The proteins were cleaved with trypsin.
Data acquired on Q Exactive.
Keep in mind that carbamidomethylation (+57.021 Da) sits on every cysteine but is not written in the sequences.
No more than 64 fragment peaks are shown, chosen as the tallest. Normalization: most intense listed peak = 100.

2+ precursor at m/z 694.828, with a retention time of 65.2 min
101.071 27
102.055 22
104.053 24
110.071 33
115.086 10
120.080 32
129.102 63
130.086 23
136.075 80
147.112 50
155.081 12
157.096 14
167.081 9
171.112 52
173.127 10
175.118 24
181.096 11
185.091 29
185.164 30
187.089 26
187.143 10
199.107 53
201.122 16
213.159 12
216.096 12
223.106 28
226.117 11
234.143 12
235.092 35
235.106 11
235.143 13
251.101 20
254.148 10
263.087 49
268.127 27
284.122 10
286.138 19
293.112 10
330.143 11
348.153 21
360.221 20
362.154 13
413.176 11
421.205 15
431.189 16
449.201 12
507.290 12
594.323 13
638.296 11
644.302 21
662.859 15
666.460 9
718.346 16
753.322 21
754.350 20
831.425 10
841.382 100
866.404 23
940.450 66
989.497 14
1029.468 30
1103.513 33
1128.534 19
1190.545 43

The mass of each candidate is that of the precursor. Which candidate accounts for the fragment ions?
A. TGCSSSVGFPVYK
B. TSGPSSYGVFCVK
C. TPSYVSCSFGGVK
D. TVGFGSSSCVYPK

The answer is C, TPSYVSCSFGGVK. b and y ions matched to peaks: 2 for A, 2 for B, 13 for C and 3 for D.

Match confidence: confident
Assigned peaks:
* 120.080 = imm F
* 129.102 = y1-H2O+
* 130.086 = y1-NH3+
* 136.075 = imm Y
* 147.112 = y1+
* 157.096 = internal-GV
* 167.081 = internal-PS-H2O
* 171.112 = a2+
* 181.096 = b2-H2O+
* 185.091 = internal-PS
* 199.107 = b2+
* 223.106 = internal-SY-CO
* 235.106 = internal-SF
* 251.101 = internal-SY
* 268.127 = b3-H2O+
* 286.138 = b3+
* 330.143 = internal-PSY-H2O
* 348.153 = internal-PSY
* 360.221 = y4+
* 421.205 = a4+
* 431.189 = b4-H2O+
* 449.201 = b4+
* 507.290 = y5+
* 594.323 = y6+
* 644.302 = y12++
* 754.350 = y7+
* 841.382 = y8+
* 940.450 = y9+
* 1103.513 = y10+
* 1190.545 = y11+